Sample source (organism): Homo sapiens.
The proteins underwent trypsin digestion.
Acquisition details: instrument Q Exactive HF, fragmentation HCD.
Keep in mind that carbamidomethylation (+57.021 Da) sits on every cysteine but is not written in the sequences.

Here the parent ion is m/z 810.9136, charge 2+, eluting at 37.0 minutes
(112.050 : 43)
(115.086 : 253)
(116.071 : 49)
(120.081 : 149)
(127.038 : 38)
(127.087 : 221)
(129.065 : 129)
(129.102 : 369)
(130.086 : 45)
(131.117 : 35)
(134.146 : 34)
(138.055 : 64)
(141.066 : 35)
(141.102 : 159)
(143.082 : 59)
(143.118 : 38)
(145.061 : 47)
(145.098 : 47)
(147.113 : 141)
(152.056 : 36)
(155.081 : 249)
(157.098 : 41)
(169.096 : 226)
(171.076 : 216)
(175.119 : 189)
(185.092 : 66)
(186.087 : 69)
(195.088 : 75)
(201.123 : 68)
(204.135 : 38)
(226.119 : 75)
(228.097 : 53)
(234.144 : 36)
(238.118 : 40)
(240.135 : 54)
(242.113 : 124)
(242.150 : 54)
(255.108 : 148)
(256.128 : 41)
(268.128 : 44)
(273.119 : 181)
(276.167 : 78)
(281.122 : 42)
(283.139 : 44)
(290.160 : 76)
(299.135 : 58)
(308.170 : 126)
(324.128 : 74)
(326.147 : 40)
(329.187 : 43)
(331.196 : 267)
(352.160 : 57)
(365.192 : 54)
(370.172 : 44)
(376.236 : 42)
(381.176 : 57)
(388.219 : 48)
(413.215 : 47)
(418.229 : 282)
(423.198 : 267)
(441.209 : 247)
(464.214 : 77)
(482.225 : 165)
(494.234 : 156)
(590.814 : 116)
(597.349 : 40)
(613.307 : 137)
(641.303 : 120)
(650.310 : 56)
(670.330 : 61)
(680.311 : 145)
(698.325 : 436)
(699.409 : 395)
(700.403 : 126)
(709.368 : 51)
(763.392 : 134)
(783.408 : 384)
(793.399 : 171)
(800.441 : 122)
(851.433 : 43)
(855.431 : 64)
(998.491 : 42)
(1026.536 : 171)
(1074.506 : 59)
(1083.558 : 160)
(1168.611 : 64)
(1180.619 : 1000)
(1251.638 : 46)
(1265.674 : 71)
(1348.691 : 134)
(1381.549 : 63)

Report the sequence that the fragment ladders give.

Since the precursor at m/z 810.9136 has charge 2+, its neutral mass is 1619.813 Da.

The y series goes from the C-terminus, and its starting value is water plus a proton (19.018):
y1 147.113: +128.095 = K
y2 234.144: +87.031 = S
y3 331.196: +97.052 = P
y4 418.229: +87.033 = S
y ion 699.409: +281.180 = an unread stretch
y ion 800.441: +101.032 = T
y ion 1026.536: +226.095 = a gap consistent with E + P
y ion 1083.558: +57.022 = G
y ion 1180.619: +97.061 = P
y ion 1348.691: +168.072 = a gap consistent with A + P
Delta mass, final y ion to intact peptide (MH+): 272.13 = an unread stretch

In the b series, reading runs from the N-terminus and begins at a proton (1.007):
b ion 129.065: +128.058 = a gap consistent with Q, or A + G
b ion 186.087: +57.022 = G
b ion 273.119: +87.032 = S
b ion 370.172: +97.053 = P
b ion 441.209: +71.037 = A

What the steps support is <gap 128.058>GSPAPG<gap 226.095>T<gap 281.180>SPSK; they leave the rest open.

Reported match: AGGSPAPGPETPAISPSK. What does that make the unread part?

128.058 = AG (calculated 128.059)
226.095 = PE (calculated 226.095)
281.180 = PAI (calculated 281.174)
Calculated mass 1619.816 Da; observed 1619.813 Da.

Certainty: 0.99
Fragment assignments: y1 at 147.113, y2 at 234.144, y3 at 331.196, y4 at 418.229, y7 at 699.409, y8 at 800.441, y10 at 1026.536, y11 at 1083.558, y12 at 1180.619, y12^2 at 590.814, y14 at 1348.691, b2 at 129.065, b3 at 186.087, b4 at 273.119, b5 at 370.172, b6 at 441.209, y1-18 at 129.102, y1-17 at 130.086, y15-18^2 at 709.368, b4-18 at 255.108, b5-18 at 352.160, b6-18 at 423.198, a6 at 413.215, int APG at 226.119, int SPA-18 at 238.118, int GSP at 242.113, int SPA at 256.128, int GGSP at 299.135, int PGPE at 381.176, int PGPET at 482.225